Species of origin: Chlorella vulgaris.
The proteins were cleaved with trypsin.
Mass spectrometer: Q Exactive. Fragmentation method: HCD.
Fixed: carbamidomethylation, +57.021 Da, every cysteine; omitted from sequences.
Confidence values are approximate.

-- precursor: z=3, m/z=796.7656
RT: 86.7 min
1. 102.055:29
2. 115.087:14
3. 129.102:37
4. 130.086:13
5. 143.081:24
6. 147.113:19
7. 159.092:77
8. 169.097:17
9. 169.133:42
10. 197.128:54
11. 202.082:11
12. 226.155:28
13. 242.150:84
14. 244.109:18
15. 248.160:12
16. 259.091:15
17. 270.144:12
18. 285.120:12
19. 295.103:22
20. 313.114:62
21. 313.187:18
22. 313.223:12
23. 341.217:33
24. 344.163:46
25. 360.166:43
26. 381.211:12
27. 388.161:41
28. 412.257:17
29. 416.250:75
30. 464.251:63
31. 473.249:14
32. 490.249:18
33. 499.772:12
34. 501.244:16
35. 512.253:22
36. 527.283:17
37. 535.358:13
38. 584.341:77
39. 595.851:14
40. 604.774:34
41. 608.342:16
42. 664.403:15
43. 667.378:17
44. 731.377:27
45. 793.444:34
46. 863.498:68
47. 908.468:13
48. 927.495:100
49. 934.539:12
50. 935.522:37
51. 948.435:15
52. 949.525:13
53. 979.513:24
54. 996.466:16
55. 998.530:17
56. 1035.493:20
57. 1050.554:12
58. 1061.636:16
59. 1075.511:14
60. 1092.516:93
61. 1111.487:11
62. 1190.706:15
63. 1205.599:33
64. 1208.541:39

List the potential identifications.
AAVVADPKPVLEEAAPVM(ox)PAPATK
Conf.: 99%

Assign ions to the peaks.
y_1 147.113
y_2 248.160
y_4 416.250
y_6 584.341
y_7 731.377
y_9 927.495
y_9++ 464.251
y_10 998.530
y_10++ 499.772
b_2 143.081
b_3 242.150
b_4 341.217
b_5 412.257
b_6 527.283
b_11 1061.636
y_1-H2O 129.102
y_1-NH3 130.086
y_7-CH4SO 667.378
y_9-CH4SO 863.498
y_10-CH4SO 934.539
a_2 115.087
a_4 313.223
int(PAT) 270.144
int(PVM(ox)) 344.163
int(PVM(ox)PA) 512.253
int(PKPVL) 535.358
int(PKPVLE) 664.403
imm. E 102.055

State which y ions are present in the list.
y1, y2, y4, y6, y7, y9 and y10.